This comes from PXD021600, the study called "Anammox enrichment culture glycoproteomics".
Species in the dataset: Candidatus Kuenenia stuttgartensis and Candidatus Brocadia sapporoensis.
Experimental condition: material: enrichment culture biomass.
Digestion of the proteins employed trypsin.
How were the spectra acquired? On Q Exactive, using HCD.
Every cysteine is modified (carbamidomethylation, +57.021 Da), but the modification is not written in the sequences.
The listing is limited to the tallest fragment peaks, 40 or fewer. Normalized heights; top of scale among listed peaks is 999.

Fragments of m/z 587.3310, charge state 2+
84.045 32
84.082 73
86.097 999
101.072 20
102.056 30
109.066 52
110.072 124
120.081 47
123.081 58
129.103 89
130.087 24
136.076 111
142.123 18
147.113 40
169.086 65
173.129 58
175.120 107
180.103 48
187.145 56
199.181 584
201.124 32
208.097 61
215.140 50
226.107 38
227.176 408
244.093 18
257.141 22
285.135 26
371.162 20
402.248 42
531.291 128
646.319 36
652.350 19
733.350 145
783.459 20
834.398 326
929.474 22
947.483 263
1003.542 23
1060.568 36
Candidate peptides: {"ILITSDENIR": 0.99}
Calculated monoisotopic mass: 1172.6401 Da; Error: +6.3 ppm; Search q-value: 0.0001; From protein: Small ribosomal subunit protein bS21 (rpsU, Q1PZT1); Protein positions: 4-13; Precursor neutral mass: 1172.647 Da; Stretches of unproven order: N8-I9
Annotated peaks: 84.045 = immonium E-H2O, 86.097 = immonium L/I, 102.056 = immonium E, 175.120 = y1, 187.145 = int(IT-CO), 199.181 = a2, 215.140 = int(IT), 227.176 = b2, 244.093 = int(EN), 402.248 = y3, 531.291 = y4, 646.319 = y5, 733.350 = y6, 834.398 = y7, 929.474 = y8-H2O, 947.483 = y8, 1060.568 = y9